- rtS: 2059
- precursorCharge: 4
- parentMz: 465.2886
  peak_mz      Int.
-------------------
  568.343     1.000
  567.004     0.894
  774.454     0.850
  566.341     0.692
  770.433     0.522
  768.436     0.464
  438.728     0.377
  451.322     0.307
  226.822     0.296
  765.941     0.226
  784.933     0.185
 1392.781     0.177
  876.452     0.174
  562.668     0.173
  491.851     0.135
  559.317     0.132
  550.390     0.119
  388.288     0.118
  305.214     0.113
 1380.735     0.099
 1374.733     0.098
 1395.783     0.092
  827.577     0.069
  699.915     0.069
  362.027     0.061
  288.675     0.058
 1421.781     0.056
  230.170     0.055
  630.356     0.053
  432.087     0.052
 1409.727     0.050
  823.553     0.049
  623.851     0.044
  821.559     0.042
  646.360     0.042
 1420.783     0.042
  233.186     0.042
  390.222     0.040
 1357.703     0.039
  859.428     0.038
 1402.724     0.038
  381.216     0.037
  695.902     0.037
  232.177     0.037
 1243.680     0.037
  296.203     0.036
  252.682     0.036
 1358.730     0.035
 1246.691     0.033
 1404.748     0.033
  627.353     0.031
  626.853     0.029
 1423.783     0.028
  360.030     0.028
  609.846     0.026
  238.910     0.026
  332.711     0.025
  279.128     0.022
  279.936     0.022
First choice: [+304.2071]-RDANDK[+304.2071]VK[+304.2071] - near certain, 99%
Modifications: a TMTpro tag on the N-terminus, a TMTpro tag on K6 and a TMTpro tag on K8; Mass error: -0.0 ppm; Intensity explained: 18%; Backbone bonds with an ion: 5 of 7; Observed mass: 1857.125 Da; Order not shown by the fragments: R1-D2, A3-N4
Peaks accounted for: 288.675 is b2(2+) | 305.214 is whole tag | 381.216 is b4(2+) | 438.728 is b5(2+) | 451.322 is y1 | 491.851 is y3(2+) | 550.390 is y2 | 559.317 is b2-NH3 | 630.356 is b3-NH3 | 695.902 is b7-NH3(2+) | 859.428 is b5-NH3 | 876.452 is b5

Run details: Enzyme: trypsin. What were the spectra measured on? Orbitrap Fusion Lumos.